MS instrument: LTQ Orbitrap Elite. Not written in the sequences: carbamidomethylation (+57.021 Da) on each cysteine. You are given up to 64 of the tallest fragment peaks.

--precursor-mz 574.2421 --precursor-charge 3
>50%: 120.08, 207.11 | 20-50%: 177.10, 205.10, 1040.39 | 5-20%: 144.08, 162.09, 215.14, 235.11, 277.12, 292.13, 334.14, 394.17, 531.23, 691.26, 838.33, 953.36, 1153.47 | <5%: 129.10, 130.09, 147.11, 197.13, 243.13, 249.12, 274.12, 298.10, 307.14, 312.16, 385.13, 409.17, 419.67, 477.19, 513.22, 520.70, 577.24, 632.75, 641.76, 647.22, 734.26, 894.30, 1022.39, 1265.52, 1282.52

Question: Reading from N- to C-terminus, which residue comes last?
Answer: The residue is lysine (K).

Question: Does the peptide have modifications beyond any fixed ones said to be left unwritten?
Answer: Nope.

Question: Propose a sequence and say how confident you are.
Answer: {"SFGFELSDFCHSCK": 0.99}

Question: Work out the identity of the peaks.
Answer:
  120.08 F immonium
  129.10 y1-H2O
  130.09 y1-NH3
  147.11 y1
  177.10 int(FG-CO)
  205.10 int(FG)
  207.11 a2
  215.14 int(EL-CO)
  235.11 b2
  243.13 int(EL)
  249.12 int(FE-CO)
  274.12 b3-H2O
  277.12 int(FE)
  292.13 b3
  298.10 int(CH)
  307.14 y2
  334.14 int(GFE)
  385.13 int(CHS)
  394.17 y3
  419.67 y6++
  477.19 y7++
  513.22 y4-H2O
  520.70 y8++
  531.23 y4
  577.24 y9++
  632.75 y10-H2O++
  641.76 y10++
  691.26 y5
  838.33 y6
  953.36 y7
  1022.39 y8-H2O
  1040.39 y8
  1153.47 y9
  1282.52 y10

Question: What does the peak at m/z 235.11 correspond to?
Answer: The identity of the m/z 235.11 peak is b2: the first 2 residues (SF), charge 1+.

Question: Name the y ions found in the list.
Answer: y1, y2, y3, y4, y5, y6, y7, y8, y9 and y10.